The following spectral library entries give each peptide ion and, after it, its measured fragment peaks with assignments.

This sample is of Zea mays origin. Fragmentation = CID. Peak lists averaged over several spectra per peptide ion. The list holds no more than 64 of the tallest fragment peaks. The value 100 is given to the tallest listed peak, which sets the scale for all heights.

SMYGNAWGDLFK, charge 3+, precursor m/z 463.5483
119.0881 7
120.0832 7 imm. F
130.0606 7
130.0847 15 y1-NH3
130.0896 7
131.2071 7
132.0877 7
136.0719 24
136.0752 15 imm. Y
136.0884 15
143.0834 15
159.0835 15
159.0853 15
159.0907 38 imm. W
159.0960 24
191.0816 15
191.0855 15 a2
219.0816 15 b2
286.1361 15
286.1409 15 int. GDL
294.1720 15
294.1768 15
294.1817 24 y2
294.1865 15
294.1914 24
331.1406 15
334.1459 15
335.1370 15 int. YGN
335.1422 15
371.7913 15
371.7968 15
383.1579 15
403.1546 15
404.7709 15
406.1742 15 int. YGNA
406.1799 15
407.2668 15 y3
407.2697 15
407.2810 31
407.2953 15
412.1700 15
416.1637 15
428.1991 15
444.1593 15
445.7931 15
445.8170 15
491.1778 15
508.1752 15
522.3134 15
553.1971 15 b5
579.2903 24
579.2971 31
579.3107 100 y5
579.3242 76
579.3311 38
579.3344 38
579.3412 31
579.3480 15
624.2419 31 b6
765.3913 24 y6
765.3990 15
765.4108 38
765.4381 31
1007.5052 15 y9
Estimated probability: 0.99

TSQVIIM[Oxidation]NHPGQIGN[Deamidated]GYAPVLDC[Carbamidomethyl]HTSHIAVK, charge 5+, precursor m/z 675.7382
310.2099 15 int. PVL
317.1363 9 b3
317.2125 10 y3
318.1429 14
343.1532 9 int. IGN[Deamidated]G
365.1403 10
416.2075 20 b4
425.2308 10 int. PVLD
429.2091 9
492.9145 26 y13+++
493.2550 29 y13+++ 13C
518.2357 11 y9-NH3++
529.2814 21 b5
548.6972 10
585.2641 14 int. PVLDC[Carbamidomethyl]
597.3095 10
616.2888 37
640.7847 9
640.8184 71 y11++
642.3802 8 b6
651.8177 16
653.2570 12
654.3921 15 y6
661.8280 17 b12++
666.8173 13
681.2742 11
681.3420 9 y12-H2O++
690.3465 9 y12++
710.3500 13
718.3579 10 b13++
730.3646 11 y13-NH3++
738.8731 100 y13++
740.3710 21
752.3807 10
755.4389 13 y7
766.3699 10
774.3899 31 y14++
774.9061 14
784.3658 15
793.9036 10
808.3756 9
812.8765 9
819.4148 10
820.8892 10
832.8921 11 b16++
847.3815 12 y15-NH3++
855.9263 14 y15++
856.4155 11 y15++ 13C
856.4431 21
856.4564 13
879.4476 10
884.9382 12
892.4876 20 y8
900.4215 18
941.9558 8 y17++
950.3897 10
961.9561 11 y18-NH3++
970.4636 9 y18++
1043.4423 9
1052.5139 9 y9
1077.5505 10
1137.4900 9
1167.5507 9 y10
1413.6554 8
Estimated probability: 0.98

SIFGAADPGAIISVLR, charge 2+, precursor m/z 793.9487
276.1291 7 int. FGA
315.1225 6 int. GAAD
347.1656 5 int. FGAA
348.1825 5 b3
363.1569 3
382.2024 3
387.1975 5 b4-H2O
388.1947 4
405.2066 12 b4
406.2047 3 b4 13C
430.2384 4
434.1955 5
448.2462 12 a5
458.2269 11
462.1909 35
463.2859 9 y9++
474.3009 11 y4
476.2429 10 b5
519.2822 7 a6
529.2692 7 b6-H2O
547.2806 11 b6
587.3784 14 y5
620.3434 8 y13++
662.3041 29 b7
693.8807 42 y14++
700.4615 11 y6
744.4526 5
771.4975 5 y7
784.9298 4 precursor-H2O++
785.4556 5
796.4068 8
828.5134 10 y8
887.4126 5 b10
925.5684 100 y9
1000.5178 4
1040.5961 32 y10
1111.6292 30 y11
1182.6731 7 y12
1239.6897 13 y13
Estimated probability: 0.99